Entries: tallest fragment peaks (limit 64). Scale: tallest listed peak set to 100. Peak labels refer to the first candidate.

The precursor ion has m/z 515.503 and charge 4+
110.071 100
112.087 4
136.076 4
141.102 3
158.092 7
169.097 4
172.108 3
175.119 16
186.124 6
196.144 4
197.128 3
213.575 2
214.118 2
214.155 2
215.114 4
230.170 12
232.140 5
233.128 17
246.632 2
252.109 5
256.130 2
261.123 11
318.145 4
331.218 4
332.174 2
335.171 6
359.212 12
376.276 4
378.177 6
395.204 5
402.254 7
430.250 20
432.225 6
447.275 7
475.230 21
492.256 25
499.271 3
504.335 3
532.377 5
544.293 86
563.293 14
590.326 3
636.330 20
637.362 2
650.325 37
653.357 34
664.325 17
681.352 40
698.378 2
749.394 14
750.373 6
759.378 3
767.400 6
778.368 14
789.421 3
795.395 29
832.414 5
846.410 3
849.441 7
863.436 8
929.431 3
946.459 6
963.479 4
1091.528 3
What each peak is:
175.119,y1
492.256,b2
563.293,b3
849.441,b6
158.092,y1-NH3
832.414,b6-NH3
112.087,imm. R-NH3
136.076,imm. Y
230.170,tag ion
Hits: {"(tmt)-DFAQASSYADIAVNSDR": 0.50, "anything else": 0.50}

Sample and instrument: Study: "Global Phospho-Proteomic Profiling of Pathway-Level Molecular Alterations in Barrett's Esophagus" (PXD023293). Origin (species): Homo sapiens. Recorded for this sample: material: esophageal biopsy; multiplexed: Barrett's esophagus, paired adjacent normal and non-Barrett's control biopsies. The protein sample was treated with trypsin for digestion. Run on Q Exactive HF-X. Where isotope peaks gave a fragment's charge, it was converted to its singly charged m/z.